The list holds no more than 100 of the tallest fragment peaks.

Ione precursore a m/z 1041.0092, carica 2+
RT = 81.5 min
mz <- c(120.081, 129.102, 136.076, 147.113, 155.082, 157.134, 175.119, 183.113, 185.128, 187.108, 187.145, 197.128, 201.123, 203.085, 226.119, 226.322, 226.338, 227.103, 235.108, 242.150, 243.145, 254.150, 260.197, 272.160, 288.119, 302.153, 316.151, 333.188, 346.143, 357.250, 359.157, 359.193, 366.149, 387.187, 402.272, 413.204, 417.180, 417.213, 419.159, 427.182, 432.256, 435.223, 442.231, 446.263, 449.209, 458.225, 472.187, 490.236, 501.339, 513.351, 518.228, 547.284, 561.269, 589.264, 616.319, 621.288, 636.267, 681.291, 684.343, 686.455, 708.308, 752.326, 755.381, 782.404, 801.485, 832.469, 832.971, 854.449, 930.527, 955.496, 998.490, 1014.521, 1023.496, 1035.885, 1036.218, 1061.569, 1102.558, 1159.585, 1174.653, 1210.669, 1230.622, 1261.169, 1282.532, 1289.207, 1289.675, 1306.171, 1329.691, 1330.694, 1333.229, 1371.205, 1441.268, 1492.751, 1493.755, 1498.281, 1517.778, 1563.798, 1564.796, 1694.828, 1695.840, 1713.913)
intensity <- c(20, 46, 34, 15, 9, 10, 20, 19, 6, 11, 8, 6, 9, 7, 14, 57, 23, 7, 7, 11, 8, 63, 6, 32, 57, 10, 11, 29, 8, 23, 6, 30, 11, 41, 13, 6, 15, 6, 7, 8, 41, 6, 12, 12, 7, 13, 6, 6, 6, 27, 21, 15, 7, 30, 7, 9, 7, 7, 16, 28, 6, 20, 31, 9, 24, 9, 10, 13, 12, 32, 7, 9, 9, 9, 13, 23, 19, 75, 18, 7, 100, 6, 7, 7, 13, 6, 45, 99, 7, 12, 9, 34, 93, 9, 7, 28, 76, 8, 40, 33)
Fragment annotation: 120.081 (imm(F)) | 136.076 (imm(Y)) | 155.082 (b2-H2O) | 175.119 (y1) | 254.150 (internal TVA-H2O) | 272.160 (internal TVA) | 288.119 (b3) | 302.153 (internal VMA) | 316.151 (internal TDV) | 333.188 (y3) | 346.143 (internal DVM) | 359.193 (a4) | 366.149 (internal MAY) | 387.187 (b4) | 417.180 (internal DVMA) | 432.256 (y4) | 490.236 (a5) | 518.228 (b5) | 547.284 (y5) | 561.269 (a6) | 589.264 (b6) | 684.343 (y6) | 752.326 (b7) | 755.381 (y7) | 782.404 (y15++) | 854.449 (y8) | 955.496 (y9) | 1102.558 (y10) | 1159.585 (y11) | 1230.622 (y12) | 1329.691 (y13) | 1492.751 (y14) | 1563.798 (y15) | 1694.828 (y16)
Candidate peptides: {"ATDVMAYVAGFTVAHDVSAR": "99%"}
Calculated monoisotopic mass: 2080.0048 Da; Error: -0.4 ppm; Intensity explained: 47%; Source protein: Oxaloacetate tautomerase Fahd2a, mitochondrial (Fahd2a, B2RYW9); Position in protein: 175-194; Protein's organism: Rattus norvegicus; Stretches of unproven order: A1-D3, S18-A19

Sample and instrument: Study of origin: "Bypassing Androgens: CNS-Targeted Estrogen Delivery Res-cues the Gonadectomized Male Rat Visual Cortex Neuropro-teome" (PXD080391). This sample is of Rattus norvegicus origin. Experimental condition: strain: Brown Norway; material: visual cortex; treatment: orchiectomy. Enzyme: trypsin. Mass spectrometer: Orbitrap Exploris 480.